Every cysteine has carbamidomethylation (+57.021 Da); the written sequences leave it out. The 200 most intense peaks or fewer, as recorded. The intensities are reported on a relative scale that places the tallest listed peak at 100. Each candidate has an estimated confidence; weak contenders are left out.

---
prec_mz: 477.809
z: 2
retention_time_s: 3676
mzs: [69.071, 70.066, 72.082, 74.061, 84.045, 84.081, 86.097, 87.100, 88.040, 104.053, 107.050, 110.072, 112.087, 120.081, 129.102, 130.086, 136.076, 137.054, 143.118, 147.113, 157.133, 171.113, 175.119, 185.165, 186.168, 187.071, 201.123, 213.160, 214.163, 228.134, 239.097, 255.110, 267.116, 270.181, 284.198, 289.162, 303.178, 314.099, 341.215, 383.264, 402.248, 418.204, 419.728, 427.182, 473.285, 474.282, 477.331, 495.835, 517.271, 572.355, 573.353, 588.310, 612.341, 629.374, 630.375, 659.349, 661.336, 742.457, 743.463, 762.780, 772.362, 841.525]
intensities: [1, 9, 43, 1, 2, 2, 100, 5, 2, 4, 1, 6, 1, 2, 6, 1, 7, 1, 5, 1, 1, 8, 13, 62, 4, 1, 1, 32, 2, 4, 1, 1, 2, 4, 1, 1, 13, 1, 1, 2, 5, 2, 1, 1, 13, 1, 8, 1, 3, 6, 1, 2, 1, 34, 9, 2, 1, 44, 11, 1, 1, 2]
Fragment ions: immonium L/I (86.097) | a2 (185.165) | y7 (742.457) | immonium V (72.082) | y6 (629.374) | b2 (213.160) | y4 (473.285) | y1 (175.119) | y7 isotope (743.463) | y6 isotope (630.375) | internal IG (171.113) | y5 (572.355) | immonium L/I isotope (87.100) | internal IG-CO (143.118) | y3 (402.248) | internal IN (228.134) | a2 isotope (186.168) | internal VIG (270.181) | y8 (841.525) | b4 (383.264) | b2 isotope (214.163) | y2 (289.162) | immonium R-NH3 (112.087) | y6-NH3 (612.341) | y5 isotope (573.353) | internal VAI (284.198)
First choice: LVIGVAINR
Confidence: 0.99
Modifications: none | Molecular formula: C43H79N13O11 | Cleavages seen: 8 of 8 | Source protein: Phosphopantetheine adenylyltransferase (coaD, A1BAJ6)

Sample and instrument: The sample is from Paracoccus denitrificans PD1222. Proteolysis: trypsin. The instrument in this experiment was Q Exactive.